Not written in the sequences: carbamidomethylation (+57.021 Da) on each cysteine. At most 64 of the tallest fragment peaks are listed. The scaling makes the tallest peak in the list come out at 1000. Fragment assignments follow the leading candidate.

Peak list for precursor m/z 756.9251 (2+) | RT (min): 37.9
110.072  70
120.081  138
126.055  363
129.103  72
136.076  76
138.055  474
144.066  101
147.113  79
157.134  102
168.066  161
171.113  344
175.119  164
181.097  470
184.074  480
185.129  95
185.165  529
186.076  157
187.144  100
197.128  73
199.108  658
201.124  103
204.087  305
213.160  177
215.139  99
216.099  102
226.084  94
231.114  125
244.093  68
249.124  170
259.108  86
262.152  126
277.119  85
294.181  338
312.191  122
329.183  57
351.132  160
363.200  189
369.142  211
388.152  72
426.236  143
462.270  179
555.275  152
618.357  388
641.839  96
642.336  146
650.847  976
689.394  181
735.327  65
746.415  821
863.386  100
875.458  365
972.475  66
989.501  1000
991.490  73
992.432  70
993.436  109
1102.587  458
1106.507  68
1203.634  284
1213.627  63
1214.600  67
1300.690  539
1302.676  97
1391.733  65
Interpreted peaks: 171.113 = internal-PT-CO, 175.119 = y1, 181.097 = internal-PT-H2O, 185.165 = a2, 187.144 = internal-TI-CO, 197.128 = internal-VP, 199.108 = internal-PT, 201.124 = internal-VT, 213.160 = b2, 215.139 = internal-TI, 216.099 = internal-NE-CO, 226.084 = internal-NE-H2O, 244.093 = internal-NE, 262.152 = y2, 294.181 = internal-PTI-H2O, 312.191 = internal-PTI, 329.183 = internal-TIN, 363.200 = y3, 426.236 = internal-PTIN, 462.270 = y4, 555.275 = internal-PTINE, 618.357 = y6, 641.839 = y13-H2O 2+, 642.336 = y13-NH3 2+, 650.847 = y13 2+, 689.394 = y7, 746.415 = y8, 875.458 = y9, 972.475 = y10-NH3, 989.501 = y10, 1102.587 = y11, 1203.634 = y12, 1300.690 = y13
ID: IVPTINEGAGVVTSR
Chance of being right: 99%
Runners-up: -
Modifications: none
Chemical formula: C65H113N19O22
Monoisotopic mass: 1511.8308 Da
Precursor error: +3.2 ppm
Backbone bonds with an ion: 12 of 14
Precursor neutral mass: 1511.836 Da
Residues whose order the peaks leave open: I1-V2, G10-V11

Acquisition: Peptides were produced with trypsin as the protease. The spectra were recorded with HCD fragmentation.